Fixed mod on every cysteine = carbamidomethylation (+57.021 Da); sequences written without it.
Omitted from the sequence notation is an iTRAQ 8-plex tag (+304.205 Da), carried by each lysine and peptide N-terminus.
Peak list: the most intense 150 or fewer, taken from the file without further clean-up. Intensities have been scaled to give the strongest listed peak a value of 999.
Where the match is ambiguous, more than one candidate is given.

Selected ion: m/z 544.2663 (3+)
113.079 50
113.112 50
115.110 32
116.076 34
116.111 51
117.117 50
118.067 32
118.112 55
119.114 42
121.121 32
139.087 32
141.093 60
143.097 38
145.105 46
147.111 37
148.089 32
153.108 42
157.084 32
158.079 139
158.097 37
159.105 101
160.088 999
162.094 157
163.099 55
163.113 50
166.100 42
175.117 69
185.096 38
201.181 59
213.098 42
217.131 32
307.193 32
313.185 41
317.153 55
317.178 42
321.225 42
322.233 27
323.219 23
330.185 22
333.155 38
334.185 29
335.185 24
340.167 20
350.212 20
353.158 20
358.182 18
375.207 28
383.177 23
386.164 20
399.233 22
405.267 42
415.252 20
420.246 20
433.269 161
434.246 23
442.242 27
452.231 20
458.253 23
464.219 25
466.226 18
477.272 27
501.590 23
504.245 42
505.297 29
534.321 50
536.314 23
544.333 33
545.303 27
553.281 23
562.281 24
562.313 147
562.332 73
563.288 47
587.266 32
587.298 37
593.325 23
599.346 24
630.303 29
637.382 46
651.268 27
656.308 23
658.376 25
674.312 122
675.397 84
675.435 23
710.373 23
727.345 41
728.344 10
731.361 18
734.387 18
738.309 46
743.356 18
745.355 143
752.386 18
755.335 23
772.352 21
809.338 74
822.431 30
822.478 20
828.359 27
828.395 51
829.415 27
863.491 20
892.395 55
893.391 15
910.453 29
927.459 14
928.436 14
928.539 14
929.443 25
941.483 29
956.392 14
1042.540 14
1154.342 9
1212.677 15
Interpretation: QELM(ox)ASM(ox)EEAR, 90%
Mods: oxidation on M4 and oxidation on M7
Formula: C58[13C]7H111N18[15N]O25S2
Theoretical neutral mass: 1629.7645 Da
Bonds covered: 8 of 10
From protein: Plectin (Plec, Q9QXS1)
Protein's organism: Mus musculus
Observed mass: 1629.777 Da
Ion assignments: 175.117 y_1 | 504.245 y_4 | 651.268 y_5 | 738.309 y_6 | 809.338 y_7 | 956.392 y_8 | 433.269 b_1 | 562.313 b_2 | 675.397 b_3 | 822.431 b_4 | 674.312 y_6-CH4SO | 658.376 b_3-NH3 | 405.267 a_1 | 534.321 a_2 | 113.112 tag reporter | 115.110 tag reporter | 116.111 tag reporter | 117.117 tag reporter | 118.112 tag reporter | 119.114 tag reporter | 121.121 tag reporter

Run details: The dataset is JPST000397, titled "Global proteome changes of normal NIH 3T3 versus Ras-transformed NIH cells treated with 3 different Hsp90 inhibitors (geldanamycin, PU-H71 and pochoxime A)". The analysed material came from Mus musculus. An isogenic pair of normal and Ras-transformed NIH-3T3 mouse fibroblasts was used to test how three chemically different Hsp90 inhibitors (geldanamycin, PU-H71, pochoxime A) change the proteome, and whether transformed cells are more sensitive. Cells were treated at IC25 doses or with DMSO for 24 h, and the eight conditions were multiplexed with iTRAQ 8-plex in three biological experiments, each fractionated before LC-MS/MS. Digestion of the proteins employed trypsin. Tandem mass spectra were obtained on TripleTOF 5600.